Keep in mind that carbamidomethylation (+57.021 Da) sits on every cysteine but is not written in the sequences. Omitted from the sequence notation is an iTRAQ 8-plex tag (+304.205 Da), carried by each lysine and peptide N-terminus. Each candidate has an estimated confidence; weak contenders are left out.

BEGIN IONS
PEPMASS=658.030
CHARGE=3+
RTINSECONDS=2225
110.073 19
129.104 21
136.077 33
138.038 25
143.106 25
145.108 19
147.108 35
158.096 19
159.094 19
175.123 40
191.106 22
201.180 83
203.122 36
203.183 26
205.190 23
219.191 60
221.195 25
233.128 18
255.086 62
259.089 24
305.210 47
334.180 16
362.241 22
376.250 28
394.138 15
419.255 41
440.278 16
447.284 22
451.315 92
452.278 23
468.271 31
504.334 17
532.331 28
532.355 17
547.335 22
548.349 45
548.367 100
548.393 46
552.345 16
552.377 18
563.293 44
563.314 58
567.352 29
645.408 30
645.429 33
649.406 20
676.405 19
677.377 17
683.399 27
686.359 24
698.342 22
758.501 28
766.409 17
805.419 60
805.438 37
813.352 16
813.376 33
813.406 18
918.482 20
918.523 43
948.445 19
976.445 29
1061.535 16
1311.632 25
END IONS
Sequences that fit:
1. GSNIELFMDIPK (0.99)
Modifications: only the fixed ones
Bonds covered: 8 of 11
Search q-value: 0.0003
Residues whose order the peaks leave open: S2-N3, F7-D9
Fragment ions: 362.241 is b1, 451.315 is y1, 548.367 is y2, 563.314 is b3, 676.405 is b4, 805.438 is b5, 918.523 is b6, 1311.632 is b9

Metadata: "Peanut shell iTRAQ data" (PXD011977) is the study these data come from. Sample species: Arachis hypogaea. Sample conditions: run type: fraction series; material: shell; extract: high-pH reversed-phase peptide fraction; itraq channels: mixed treatment conditions. Protease for the digest: trypsin. Mass spectrometer: TripleTOF 5600.